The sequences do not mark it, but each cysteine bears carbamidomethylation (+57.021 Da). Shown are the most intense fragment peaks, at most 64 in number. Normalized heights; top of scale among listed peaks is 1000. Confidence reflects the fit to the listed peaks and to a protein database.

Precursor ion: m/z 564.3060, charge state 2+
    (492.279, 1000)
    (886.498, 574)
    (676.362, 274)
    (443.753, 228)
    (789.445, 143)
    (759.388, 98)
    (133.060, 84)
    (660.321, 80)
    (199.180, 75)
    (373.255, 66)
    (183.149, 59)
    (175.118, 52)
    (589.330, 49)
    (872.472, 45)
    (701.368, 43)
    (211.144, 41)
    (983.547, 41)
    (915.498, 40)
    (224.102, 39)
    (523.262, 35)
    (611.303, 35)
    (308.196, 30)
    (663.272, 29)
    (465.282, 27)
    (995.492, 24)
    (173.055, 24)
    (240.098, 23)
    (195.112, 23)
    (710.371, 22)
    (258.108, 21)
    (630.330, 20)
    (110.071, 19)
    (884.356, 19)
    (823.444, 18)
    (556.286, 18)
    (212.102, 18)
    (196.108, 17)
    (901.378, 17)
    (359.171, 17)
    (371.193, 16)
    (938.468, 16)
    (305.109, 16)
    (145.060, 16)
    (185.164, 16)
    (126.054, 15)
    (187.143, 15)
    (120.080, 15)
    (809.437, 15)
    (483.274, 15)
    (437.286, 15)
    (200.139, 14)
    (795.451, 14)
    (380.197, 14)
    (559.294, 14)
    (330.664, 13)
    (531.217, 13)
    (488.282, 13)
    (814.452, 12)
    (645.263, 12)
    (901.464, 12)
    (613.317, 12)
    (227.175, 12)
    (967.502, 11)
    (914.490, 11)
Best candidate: GSPPISTDVVR (very high)
Mods: none; Elemental formula: C48H82N14O17; Mass error: -0.7 ppm; Explained intensity: 71%; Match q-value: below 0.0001; From protein: T9SS sorting signal type C domain-containing protein (Fjoh_0803, A5FLT3); Taxon: Flavobacterium johnsoniae; Precursor neutral mass: 1126.597 Da
Identified fragments:
145.060 b2
175.118 y1
183.149 int PI-CO
195.112 int PP
211.144 int PI
224.102 b3-H2O
308.196 int PPI
373.255 y3
443.753 y8++
483.274 y9-H2O++
488.282 y4
492.279 y9++
589.330 y5
611.303 int PPISTD
613.317 int PISTDV
676.362 y6
789.445 y7
886.498 y8
983.547 y9
Looks chimeric with: LVTIAAGNNVR, charge 2, m/z 564.33; its peaks: y5 559.294, y6 630.330, y7 701.368, y8 814.452, y9 915.498

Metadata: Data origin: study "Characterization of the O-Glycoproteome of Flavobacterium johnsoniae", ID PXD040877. Organism: Flavobacterium johnsoniae UW101. Cells fractionated into membrane, soluble and culture fluid; SDS-PAGE, 12 gel bands excised, in-gel trypsin digestion; label-free LC-MS/MS on Orbitrap Fusion Lumos. Digest: trypsin. Tandem mass spectra were obtained on Orbitrap Fusion Lumos.